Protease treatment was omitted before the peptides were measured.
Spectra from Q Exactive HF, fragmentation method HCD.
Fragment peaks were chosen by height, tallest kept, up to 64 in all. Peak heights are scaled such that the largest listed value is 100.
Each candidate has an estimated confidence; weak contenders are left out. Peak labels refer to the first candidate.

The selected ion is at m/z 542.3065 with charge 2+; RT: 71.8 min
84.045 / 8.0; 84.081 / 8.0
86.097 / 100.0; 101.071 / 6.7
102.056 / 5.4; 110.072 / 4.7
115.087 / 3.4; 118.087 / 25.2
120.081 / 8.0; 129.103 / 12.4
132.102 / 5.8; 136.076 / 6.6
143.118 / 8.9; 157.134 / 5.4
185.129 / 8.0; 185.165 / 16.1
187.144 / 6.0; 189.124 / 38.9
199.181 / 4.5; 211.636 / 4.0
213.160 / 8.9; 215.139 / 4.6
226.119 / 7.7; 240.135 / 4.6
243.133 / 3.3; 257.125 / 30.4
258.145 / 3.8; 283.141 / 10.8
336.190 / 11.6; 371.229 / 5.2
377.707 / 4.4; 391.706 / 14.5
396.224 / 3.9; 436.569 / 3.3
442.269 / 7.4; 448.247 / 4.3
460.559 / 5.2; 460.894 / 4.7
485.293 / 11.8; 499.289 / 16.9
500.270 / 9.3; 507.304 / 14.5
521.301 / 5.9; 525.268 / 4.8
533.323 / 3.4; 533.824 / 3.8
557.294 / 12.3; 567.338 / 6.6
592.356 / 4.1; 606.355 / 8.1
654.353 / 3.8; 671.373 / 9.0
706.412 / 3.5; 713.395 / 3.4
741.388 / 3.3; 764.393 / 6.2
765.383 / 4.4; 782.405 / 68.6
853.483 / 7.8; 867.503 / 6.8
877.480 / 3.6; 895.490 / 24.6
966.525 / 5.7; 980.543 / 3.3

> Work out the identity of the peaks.
84.05 (imm(E-H2O)) | 84.08 (imm(K-NH3)) | 86.10 (imm(L/I)) | 101.07 (imm(Q)) | 102.06 (imm(E)) | 118.09 (y1) | 157.13 (internal IA-CO) | 185.13 (internal IA) | 189.12 (y2) | 215.14 (internal EL-CO) | 226.12 (internal PQ) | 240.14 (b2-H2O) | 243.13 (internal EL) | 258.15 (b2) | 283.14 (internal GPQ) | 371.23 (b3) | 391.71 (b7++) | 396.22 (internal GPQI) | 448.25 (b8++) | 500.27 (b4) | 557.29 (b5) | 654.35 (b6) | 764.39 (b7-H2O) | 765.38 (b7-NH3) | 782.41 (b7) | 877.48 (b8-H2O) | 895.49 (b8) | 966.53 (b9)

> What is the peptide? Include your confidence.
KELEGPQIAV - 0.99